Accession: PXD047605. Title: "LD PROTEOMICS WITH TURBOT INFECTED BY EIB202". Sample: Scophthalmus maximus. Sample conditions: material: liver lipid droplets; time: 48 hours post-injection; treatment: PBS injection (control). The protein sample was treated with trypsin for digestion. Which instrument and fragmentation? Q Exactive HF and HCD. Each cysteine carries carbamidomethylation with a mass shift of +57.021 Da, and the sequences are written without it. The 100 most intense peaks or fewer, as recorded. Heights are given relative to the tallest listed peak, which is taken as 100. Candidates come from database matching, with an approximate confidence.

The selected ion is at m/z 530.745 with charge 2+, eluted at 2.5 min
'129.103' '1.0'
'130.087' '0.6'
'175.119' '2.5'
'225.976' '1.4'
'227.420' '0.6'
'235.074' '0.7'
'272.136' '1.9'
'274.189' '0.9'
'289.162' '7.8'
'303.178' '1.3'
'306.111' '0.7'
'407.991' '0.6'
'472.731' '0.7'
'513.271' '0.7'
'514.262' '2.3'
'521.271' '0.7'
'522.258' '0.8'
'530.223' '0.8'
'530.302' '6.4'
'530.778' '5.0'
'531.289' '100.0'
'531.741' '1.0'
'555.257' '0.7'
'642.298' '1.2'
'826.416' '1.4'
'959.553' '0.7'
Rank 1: SM[+15.9949]AISHDQR
Probability: 0.99
Also possible: nothing close
PTMs: oxidation on M2; Intensity explained: 6%; Bond coverage: 6 of 8; Order not shown by the fragments: S1-M2, H6-D7
Annotation:
ion	m/z
y1	175.119
y2	303.178
y4	555.257
y5	642.298
y7	826.416
b2	235.074
b3	306.111